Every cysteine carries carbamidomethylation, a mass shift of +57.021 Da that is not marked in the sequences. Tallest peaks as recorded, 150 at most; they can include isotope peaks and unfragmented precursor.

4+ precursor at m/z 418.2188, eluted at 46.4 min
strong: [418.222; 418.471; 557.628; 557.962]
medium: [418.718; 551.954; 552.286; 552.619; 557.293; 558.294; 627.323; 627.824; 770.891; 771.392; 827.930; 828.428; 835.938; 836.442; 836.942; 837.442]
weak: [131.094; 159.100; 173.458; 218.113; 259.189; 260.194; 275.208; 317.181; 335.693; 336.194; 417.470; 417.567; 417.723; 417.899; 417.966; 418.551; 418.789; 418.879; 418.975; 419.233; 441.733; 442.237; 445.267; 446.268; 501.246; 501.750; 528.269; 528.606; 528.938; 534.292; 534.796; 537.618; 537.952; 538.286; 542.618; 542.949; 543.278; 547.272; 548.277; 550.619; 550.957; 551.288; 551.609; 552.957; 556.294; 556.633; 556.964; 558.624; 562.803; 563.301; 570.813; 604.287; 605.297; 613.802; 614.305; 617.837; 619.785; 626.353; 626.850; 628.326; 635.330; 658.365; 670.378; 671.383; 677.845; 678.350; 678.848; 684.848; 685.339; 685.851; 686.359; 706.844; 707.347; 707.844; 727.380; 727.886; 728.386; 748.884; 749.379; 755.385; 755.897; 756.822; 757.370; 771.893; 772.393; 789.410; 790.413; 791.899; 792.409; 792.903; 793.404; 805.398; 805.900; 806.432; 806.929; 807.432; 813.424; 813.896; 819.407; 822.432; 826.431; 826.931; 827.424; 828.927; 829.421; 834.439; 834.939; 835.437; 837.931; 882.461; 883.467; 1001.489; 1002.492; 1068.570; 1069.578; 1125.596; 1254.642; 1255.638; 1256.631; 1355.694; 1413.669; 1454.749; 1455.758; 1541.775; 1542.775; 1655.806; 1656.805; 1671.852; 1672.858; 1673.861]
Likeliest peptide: AEVTEGKGDPQPWKK [0.99]
Mods: none
Formula: C74H116N20O24
Intensity explained: 44%
Backbone bonds with an ion: 11 of 14
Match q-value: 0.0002
Protein: G protein-regulated inducer of neurite outgrowth 1 (Gprin1, Q3UNH4)
Protein's organism: Mus musculus
Order not shown by the fragments: K7-G8, D9-P10, Q11-P12
Annotated peaks:
131.094 → z1
218.113 → c2
259.189 → z2
260.194 → z2 iso1
275.208 → y2
317.181 → c3
335.693 → z5²⁺
336.194 → z5²⁺ iso1
418.222 → parent⁴⁺
418.471 → parent⁴⁺ iso1
441.733 → z7²⁺
442.237 → z7²⁺ iso1
445.267 → z3
446.268 → z3 iso1
501.246 → c10²⁺
501.750 → c10²⁺ iso1
528.269 → z14³⁺
528.606 → z14³⁺ iso1
528.938 → z14³⁺ iso2
534.292 → z9²⁺
534.796 → z9²⁺ iso1
557.293 → parent³⁺
562.803 → z10²⁺
563.301 → z10²⁺ iso1
604.287 → c6
613.802 → c12²⁺
614.305 → c12²⁺ iso1
627.323 → z11²⁺
627.824 → z11²⁺ iso1
628.326 → z11²⁺ iso2
670.378 → z5
671.383 → z5+H
677.845 → z12²⁺
678.350 → z12²⁺ iso1
678.848 → z12²⁺ iso2
706.844 → c13²⁺
707.347 → c13²⁺ iso1
707.844 → c13²⁺ iso2
727.380 → z13²⁺
727.886 → z13²⁺ iso1
728.386 → z13²⁺ iso2
770.891 → c14²⁺
771.392 → c14²⁺ iso1
771.893 → c14²⁺ iso2
772.393 → c14²⁺ iso3
789.410 → c8
790.413 → c8 iso1
791.899 → z14²⁺
882.461 → z7
883.467 → z7+H
1001.489 → c10
1002.492 → c10 iso1
1125.596 → z10+H
1254.642 → z11+H
1255.638 → z11+H iso1
1256.631 → z11+H iso2
1355.694 → z12+H

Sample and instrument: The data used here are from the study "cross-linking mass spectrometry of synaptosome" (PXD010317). The sample was taken from Mus musculus. Cross-linking mass spectrometry with the MS-cleavable cross-linker DSSO was used to map protein-protein interactions and complex architecture in synaptosome and microsome fractions from mouse hippocampus and cerebellum. Each preparation was fractionated by strong cation exchange and the later, higher-charged fractions were analysed by LC-MS. Conditions of this sample: run type: fraction series; strain: C57BL/6; material: hippocampus; extract: synaptosome fraction; treatment: DSSO cross-linking; fraction: SCX fraction 18. Cleaved with trypsin. Measured on LTQ Orbitrap Elite (ETD).